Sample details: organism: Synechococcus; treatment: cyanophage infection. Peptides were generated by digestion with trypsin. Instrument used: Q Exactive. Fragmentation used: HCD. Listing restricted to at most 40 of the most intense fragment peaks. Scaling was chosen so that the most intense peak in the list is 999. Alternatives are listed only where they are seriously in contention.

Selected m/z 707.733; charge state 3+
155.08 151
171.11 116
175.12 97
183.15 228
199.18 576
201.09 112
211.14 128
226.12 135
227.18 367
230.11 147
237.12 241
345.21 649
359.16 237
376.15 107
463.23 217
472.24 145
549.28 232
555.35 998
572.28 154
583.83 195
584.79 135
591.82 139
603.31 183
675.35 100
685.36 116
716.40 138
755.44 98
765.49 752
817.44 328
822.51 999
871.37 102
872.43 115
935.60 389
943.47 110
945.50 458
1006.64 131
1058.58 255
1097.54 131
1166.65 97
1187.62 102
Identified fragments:
822.51 → y8
555.35 → y5
765.49 → y7
345.21 → y3
199.18 → a2
935.60 → y9
227.18 → b2
183.15 → int(PI-28)
155.08 → int(GP)
230.11 → int(QT)
1097.54 → b11-18
211.14 → int(PI)
171.11 → int(IG)
872.43 → b8
943.47 → b9
Call: IIETADQTAATAIGPIPLPTK - 90%
Formula: C95H161N23O31
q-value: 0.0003
Precursor neutral mass: 2120.177 Da